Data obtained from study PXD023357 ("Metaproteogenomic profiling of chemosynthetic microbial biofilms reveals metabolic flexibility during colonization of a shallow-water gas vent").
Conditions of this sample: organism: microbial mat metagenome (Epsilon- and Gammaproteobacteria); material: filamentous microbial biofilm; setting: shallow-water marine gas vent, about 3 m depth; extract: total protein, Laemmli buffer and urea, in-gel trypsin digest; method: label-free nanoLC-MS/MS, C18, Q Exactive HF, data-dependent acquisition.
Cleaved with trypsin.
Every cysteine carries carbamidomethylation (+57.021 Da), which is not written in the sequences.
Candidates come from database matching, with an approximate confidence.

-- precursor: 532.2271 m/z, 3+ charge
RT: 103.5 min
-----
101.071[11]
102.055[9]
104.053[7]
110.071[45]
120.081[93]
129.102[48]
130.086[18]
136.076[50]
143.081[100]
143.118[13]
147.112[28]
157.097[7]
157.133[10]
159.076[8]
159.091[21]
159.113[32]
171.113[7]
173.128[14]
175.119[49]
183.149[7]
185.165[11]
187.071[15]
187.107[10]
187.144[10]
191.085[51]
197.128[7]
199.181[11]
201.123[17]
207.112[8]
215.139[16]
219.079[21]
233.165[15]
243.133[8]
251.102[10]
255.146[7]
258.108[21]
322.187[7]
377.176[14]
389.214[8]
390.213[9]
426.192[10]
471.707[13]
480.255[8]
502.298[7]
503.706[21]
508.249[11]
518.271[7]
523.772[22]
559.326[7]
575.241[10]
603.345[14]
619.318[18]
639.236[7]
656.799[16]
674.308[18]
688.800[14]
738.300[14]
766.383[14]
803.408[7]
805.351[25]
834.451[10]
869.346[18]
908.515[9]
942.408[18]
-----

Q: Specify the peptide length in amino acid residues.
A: It has 14 residues.

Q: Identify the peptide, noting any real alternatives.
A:
1) AM[Oxidation]ADALHMVM[Oxidation]DSDR - near certain

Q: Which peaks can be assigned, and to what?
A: 104.053 immonium M; 110.071 immonium H; 175.119 y1; 191.085 a2; 219.079 b2; 258.108 internal-ADA; 322.187 internal-ALH; 377.176 y3; 471.707 y8-64^2+; 503.706 y8^2+; 575.241 y5-64; 639.236 y5; 656.799 y12-64^2+; 674.308 y6-64; 688.800 y12^2+; 738.300 y6; 805.351 y7-64; 869.346 y7; 942.408 y8-64